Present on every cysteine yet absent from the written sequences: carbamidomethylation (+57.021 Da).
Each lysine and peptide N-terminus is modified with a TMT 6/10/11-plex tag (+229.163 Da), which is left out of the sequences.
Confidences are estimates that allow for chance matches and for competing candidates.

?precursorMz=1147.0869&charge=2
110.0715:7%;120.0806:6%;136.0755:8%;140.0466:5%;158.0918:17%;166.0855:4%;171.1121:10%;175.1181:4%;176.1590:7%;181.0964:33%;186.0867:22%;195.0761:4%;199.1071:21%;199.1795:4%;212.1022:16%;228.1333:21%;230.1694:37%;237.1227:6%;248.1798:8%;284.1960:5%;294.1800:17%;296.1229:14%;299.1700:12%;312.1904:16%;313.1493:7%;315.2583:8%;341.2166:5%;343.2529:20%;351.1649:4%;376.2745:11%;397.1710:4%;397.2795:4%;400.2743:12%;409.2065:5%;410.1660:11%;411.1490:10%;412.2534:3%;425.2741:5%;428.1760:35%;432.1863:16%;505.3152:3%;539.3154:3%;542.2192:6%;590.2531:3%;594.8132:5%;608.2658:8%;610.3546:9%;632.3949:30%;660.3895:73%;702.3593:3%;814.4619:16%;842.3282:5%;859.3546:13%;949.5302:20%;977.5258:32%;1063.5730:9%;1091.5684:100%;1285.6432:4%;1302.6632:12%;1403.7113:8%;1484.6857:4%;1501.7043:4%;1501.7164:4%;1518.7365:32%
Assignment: LGPYPGYNPNTDPTIINAF 99%
Molecular formula: C104[13C]4H158N23[15N]O31; Monoisotopic mass: 2292.1629 Da; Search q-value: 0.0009; Measured neutral mass: 2292.159 Da
Assignments: y1 = 166.0855 | y2 = 237.1227 | y3 = 351.1649 | b1 = 343.2529 | b2 = 400.2743 | b4 = 660.3895 | b6 = 814.4619 | b7 = 977.5258 | b8 = 1091.5684 | b10 = 1302.6632 | b11 = 1403.7113 | b12 = 1518.7365 | b10-NH3 = 1285.6432 | b12-NH3 = 1501.7164 | a1 = 315.2583 | a4 = 632.3949 | a7 = 949.5302 | a8 = 1063.5730 | NA-CO internal = 158.0918 | PT-CO internal = 171.1121 | PT-H2O internal = 181.0964 | NA internal = 186.0867 | PT internal = 199.1071 | NP internal = 212.1022 | IN internal = 228.1333 | PTI-H2O internal = 294.1800 | INA internal = 299.1700 | PTI internal = 312.1904 | PNT internal = 313.1493 | IIN internal = 341.2166 | IINA internal = 412.2534 | PTII internal = 425.2741 | PNTD internal = 428.1760 | PGYN internal = 432.1863 | PTIIN internal = 539.3154 | PTIINA internal = 610.3546 | imm F = 120.0806 | imm Y = 136.0755 | intact tag = 230.1694

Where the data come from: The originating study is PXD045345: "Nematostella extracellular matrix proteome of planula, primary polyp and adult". The origin of the sample is Nematostella vectensis. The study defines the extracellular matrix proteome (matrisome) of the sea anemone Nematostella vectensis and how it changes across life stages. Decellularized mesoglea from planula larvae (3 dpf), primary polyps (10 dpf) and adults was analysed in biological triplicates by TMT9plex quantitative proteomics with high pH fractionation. Experimental condition: material: decellularized mesoglea (extracellular matrix). Enzyme: trypsin. Instrument = Q Exactive.